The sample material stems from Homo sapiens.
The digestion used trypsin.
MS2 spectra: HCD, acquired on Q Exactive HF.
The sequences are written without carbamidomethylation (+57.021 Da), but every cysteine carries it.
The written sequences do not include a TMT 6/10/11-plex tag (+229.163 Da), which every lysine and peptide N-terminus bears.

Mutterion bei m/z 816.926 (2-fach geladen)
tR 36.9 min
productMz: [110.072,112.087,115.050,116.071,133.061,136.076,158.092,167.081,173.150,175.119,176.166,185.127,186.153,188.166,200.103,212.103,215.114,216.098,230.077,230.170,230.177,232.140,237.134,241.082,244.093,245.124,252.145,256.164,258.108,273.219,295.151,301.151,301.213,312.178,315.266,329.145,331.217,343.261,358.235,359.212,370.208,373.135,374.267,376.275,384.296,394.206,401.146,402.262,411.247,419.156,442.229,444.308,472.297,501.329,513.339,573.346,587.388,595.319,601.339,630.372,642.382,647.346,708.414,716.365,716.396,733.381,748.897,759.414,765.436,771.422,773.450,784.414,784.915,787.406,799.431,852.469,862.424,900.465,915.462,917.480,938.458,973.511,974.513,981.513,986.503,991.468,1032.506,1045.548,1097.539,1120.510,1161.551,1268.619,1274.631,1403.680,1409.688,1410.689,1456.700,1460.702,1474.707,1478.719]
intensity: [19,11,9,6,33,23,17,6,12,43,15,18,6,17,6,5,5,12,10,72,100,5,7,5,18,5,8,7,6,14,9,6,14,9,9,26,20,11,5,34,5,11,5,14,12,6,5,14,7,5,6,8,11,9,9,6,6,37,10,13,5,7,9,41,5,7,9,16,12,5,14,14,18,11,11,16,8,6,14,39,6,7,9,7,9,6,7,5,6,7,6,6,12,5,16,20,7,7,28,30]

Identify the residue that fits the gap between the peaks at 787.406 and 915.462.
Here the gap is 128.056, a match for glutamine (Q) with its residue mass of 128.059.

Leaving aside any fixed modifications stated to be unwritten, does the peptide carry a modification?
None to report.

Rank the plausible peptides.
ELEDAQAGSGTIGR
Est. probability: 0.99

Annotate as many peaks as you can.
112.087 immonium R-NH3; 158.092 y1-NH3; 175.119 y1; 215.114 y2-NH3; 216.098 int AGS; 230.170 tag ion; 232.140 y2; 331.217 a1; 359.212 b1; 472.297 b2; 573.346 a3; 601.339 b3; 647.346 y7; 716.365 b4; 759.414 a5; 787.406 b5; 915.462 b6; 917.480 y10; 986.503 b7; 1032.506 y11; 1161.551 y12; 1274.631 y13

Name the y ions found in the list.
y1, y2, y7, y10, y11, y12 and y13.